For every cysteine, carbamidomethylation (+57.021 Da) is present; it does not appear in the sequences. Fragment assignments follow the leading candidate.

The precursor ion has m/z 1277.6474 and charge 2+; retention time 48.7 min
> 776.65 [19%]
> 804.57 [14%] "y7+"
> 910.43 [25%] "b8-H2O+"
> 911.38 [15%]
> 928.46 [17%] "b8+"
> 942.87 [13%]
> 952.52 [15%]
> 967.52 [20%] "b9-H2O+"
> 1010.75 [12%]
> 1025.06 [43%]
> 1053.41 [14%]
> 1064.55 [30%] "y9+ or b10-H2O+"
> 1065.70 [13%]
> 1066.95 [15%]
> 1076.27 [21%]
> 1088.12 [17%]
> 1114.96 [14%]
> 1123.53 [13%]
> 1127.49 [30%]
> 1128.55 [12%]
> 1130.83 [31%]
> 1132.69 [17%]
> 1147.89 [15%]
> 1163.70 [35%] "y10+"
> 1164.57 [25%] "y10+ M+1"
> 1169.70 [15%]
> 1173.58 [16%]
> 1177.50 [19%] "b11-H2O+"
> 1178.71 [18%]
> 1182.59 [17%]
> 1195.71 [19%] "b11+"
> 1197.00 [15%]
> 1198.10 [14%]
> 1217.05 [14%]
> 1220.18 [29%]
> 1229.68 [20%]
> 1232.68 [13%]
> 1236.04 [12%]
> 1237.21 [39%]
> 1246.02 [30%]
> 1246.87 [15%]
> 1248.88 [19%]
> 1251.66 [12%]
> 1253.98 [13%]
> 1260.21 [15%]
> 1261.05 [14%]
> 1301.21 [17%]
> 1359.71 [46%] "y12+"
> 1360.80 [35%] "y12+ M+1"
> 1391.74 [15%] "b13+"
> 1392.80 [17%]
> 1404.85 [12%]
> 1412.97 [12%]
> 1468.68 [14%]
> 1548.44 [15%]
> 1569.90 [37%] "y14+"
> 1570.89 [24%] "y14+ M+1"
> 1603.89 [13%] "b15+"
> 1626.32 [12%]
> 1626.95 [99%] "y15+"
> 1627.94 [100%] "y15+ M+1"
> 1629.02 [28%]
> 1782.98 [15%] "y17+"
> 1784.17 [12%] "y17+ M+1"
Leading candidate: SYYEQTGVGPLPVVLFNGM[+15.9949]PLEK
Estimated probability: 90%
Could also be: none found
Modified residues: oxidation on M19
Chemical formula: C118H180N26O35S
Theoretical neutral mass: 2553.2825 Da
Matched intensity: 43%
Backbone bonds with an ion: 7 of 22
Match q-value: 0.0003
Protein: UDP-glucose ceramide glucosyltransferase-like 1 (UGGT1, A0A3Q2GVI2)
Residues: 666-688
Protein's organism: Equus caballus
Precursor neutral mass: 2553.280 Da

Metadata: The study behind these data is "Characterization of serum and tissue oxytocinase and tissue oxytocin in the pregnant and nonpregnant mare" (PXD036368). This one is from Equus caballus. Digested with trypsin. Data were collected on Orbitrap Fusion. Low-resolution MS/MS; allow 0.5 m/z on fragment masses.